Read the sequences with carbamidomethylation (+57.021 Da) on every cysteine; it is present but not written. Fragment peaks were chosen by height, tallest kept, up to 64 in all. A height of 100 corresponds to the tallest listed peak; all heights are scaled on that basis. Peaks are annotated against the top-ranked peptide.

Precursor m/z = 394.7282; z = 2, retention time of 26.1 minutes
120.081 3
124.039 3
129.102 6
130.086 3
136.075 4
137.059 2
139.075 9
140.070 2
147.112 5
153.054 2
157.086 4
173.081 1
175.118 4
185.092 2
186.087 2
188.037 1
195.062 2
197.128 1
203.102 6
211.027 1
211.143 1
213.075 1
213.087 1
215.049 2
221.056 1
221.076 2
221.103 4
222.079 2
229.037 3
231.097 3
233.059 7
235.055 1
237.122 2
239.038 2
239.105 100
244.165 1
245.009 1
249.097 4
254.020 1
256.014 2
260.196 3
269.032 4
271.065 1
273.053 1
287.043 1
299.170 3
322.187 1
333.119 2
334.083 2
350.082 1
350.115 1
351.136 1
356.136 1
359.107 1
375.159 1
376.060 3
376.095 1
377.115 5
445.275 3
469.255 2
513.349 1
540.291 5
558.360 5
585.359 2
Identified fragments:
147.112: y1 +K
260.196: y2 +I
445.275: y4 +GQ
558.360: y5 +I
231.097: b2 +TE
129.102: y1-H2O
130.086: y1-NH3
213.087: b2-H2O
203.102: a2
ID: TEIGQIK (probable, 90%)
Modified residues: none; Formula: C34H61N9O12; Calculated monoisotopic mass: 787.4440 Da; Matched intensity: 13%; Bonds covered: 4 of 6; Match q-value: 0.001; Stretches of unproven order: T1-E2, G4-Q5

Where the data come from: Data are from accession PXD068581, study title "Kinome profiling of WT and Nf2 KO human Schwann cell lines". The sample was sourced from Homo sapiens. Experimental condition: strain: hTERT ipn02.3 2lambda Schwann cell line; material: cultured Schwann cells; genotype: NF2 knockout; clone: NF2 knockout clone 3; medium: DMEM with 10% fetal bovine serum; extract: multiplexed kinase inhibitor bead (MIB) enrichment. Peptides were generated by digestion with trypsin. Fragmentation was carried out by HCD, with Q Exactive HF as the instrument.